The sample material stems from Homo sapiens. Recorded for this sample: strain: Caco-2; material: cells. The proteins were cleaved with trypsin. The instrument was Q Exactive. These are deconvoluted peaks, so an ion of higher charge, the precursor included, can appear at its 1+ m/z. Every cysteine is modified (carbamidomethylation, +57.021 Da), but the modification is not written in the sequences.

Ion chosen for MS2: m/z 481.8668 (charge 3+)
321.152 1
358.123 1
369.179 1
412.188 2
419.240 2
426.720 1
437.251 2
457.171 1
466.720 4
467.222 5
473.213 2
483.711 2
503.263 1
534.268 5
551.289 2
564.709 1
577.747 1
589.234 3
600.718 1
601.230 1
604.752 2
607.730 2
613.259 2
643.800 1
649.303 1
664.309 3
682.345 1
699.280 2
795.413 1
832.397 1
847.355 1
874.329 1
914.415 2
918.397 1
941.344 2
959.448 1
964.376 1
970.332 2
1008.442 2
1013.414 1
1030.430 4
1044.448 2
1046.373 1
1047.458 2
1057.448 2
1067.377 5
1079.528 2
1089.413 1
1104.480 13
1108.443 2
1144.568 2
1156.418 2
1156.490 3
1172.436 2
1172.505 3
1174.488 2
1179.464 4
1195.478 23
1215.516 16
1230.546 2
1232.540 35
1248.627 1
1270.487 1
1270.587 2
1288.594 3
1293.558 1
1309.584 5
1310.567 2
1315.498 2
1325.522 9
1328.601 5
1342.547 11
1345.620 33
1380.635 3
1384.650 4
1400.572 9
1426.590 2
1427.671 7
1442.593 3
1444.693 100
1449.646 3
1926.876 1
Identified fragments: nothing assigned
Plausible peptides: none found